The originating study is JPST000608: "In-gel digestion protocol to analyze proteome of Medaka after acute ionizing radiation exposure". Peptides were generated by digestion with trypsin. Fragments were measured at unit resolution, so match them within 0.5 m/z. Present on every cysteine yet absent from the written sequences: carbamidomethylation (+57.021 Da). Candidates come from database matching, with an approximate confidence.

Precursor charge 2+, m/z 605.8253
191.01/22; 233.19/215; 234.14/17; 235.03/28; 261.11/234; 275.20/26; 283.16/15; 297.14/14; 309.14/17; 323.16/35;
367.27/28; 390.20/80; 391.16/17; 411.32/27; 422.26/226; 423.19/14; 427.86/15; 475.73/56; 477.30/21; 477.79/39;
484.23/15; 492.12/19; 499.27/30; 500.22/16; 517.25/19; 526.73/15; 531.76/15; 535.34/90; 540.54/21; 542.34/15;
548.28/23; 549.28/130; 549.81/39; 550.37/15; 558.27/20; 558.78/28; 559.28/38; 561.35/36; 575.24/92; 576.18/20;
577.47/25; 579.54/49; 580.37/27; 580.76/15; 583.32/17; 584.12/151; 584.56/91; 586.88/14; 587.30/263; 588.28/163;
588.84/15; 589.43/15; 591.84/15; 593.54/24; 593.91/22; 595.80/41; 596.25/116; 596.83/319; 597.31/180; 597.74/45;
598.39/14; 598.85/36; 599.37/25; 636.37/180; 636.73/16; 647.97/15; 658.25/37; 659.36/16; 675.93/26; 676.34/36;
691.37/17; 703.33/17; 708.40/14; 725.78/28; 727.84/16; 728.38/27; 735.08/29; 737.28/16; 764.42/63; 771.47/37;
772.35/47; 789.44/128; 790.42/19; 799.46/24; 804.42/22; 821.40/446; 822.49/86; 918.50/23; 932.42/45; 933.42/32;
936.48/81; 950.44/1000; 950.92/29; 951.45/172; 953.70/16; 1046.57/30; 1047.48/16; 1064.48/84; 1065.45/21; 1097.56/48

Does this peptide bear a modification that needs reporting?
No, there is none to report.

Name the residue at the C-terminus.
Lysine, i.e. K.

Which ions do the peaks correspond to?
* 275.20 = y2 +QK
* 422.26 = y3 +F
* 535.34 = y4 +L
* 636.37 = y5 +T
* 764.42 = y6 +Q
* 821.40 = y7 +G
* 411.32 = y7^2
* 950.44 = y8 +E
* 475.73 = y8^2
* 1097.56 = y9 +F
* 549.28 = y9^2
* 261.11 = b2 +IF
* 390.20 = b3 +E
* 575.24 = b5 +GQ
* 676.34 = b6 +T
* 789.44 = b7 +L
* 936.48 = b8 +F
* 1064.48 = b9 +Q
* 804.42 = y7-NH3
* 932.42 = y8-H2O
* 658.25 = b6-H2O
* 771.47 = b7-H2O
* 772.35 = b7-NH3
* 918.50 = b8-H2O
* 1046.57 = b9-H2O
* 233.19 = a2
* 596.83 = prec-H2O^2
* 391.16 = b3 M+1
* 423.19 = y3 M+1
* 576.18 = b5 M+1
* 790.42 = b7 M+1
* 822.49 = y7 M+1
* 1065.45 = b9 M+1

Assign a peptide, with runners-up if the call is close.
IFEGQTLFQK (secure)

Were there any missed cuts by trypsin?
Missed sites: 0.

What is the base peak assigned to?
mz=950.44; ion=y8; description=the last 8 residues (EGQTLFQK), charge 1+

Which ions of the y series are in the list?
y2, y3, y4, y5, y6, y7, y8 and y9.